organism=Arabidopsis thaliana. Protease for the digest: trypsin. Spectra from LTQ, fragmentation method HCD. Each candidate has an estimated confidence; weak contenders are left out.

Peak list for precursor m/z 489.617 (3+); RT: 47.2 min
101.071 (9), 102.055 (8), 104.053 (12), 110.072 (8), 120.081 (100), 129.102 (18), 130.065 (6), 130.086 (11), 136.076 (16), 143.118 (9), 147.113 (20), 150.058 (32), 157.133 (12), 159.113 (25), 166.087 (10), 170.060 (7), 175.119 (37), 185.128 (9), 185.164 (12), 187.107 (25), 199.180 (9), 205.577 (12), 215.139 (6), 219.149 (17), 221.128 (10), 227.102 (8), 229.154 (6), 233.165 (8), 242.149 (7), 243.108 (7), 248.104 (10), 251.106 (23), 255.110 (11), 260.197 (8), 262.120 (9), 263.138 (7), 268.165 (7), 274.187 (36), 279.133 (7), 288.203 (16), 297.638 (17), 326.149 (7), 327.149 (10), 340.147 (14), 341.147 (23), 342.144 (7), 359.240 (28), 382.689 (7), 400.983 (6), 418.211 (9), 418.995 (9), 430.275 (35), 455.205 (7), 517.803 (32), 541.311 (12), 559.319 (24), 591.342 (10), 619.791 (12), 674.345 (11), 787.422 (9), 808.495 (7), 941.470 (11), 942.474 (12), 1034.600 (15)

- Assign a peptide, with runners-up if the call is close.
  VSVFPELQHGLLK (confidence 99%)

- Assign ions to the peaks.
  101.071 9 imm(Q)
102.055 8 imm(E)
104.053 12 unassigned
110.072 8 imm(H)
120.081 100 imm(F)
129.102 18 y1-H2O
130.065 6 unassigned
130.086 11 y1-NH3
136.076 16 unassigned
143.118 9 unassigned
147.113 20 y1
150.058 32 unassigned
157.133 12 unassigned
159.113 25 a2
166.087 10 unassigned
170.060 7 unassigned
175.119 37 unassigned
185.128 9 unassigned
185.164 12 unassigned
187.107 25 b2
199.180 9 unassigned
205.577 12 unassigned
215.139 6 unassigned
219.149 17 unassigned
221.128 10 unassigned
227.102 8 unassigned
229.154 6 unassigned
233.165 8 unassigned
242.149 7 unassigned
243.108 7 unassigned
248.104 10 unassigned
251.106 23 unassigned
255.110 11 unassigned
260.197 8 y2
262.120 9 unassigned
263.138 7 unassigned
268.165 7 b3-H2O
274.187 36 unassigned
279.133 7 unassigned
288.203 16 unassigned
297.638 17 unassigned
326.149 7 unassigned
327.149 10 unassigned
340.147 14 unassigned
341.147 23 unassigned
342.144 7 unassigned
359.240 28 unassigned
382.689 7 unassigned
400.983 6 unassigned
418.211 9 unassigned
418.995 9 unassigned
430.275 35 unassigned
455.205 7 unassigned
517.803 32 y9 2+
541.311 12 unassigned
559.319 24 unassigned
591.342 10 y10 2+
619.791 12 unassigned
674.345 11 unassigned
787.422 9 unassigned
808.495 7 unassigned
941.470 11 unassigned
942.474 12 unassigned
1034.600 15 y9

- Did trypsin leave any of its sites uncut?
  Missed cleavages: none.

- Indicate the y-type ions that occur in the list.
  y1, y2, y9 and y10.

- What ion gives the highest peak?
  m/z 120.081, ion imm(F), the immonium ion of phenylalanine.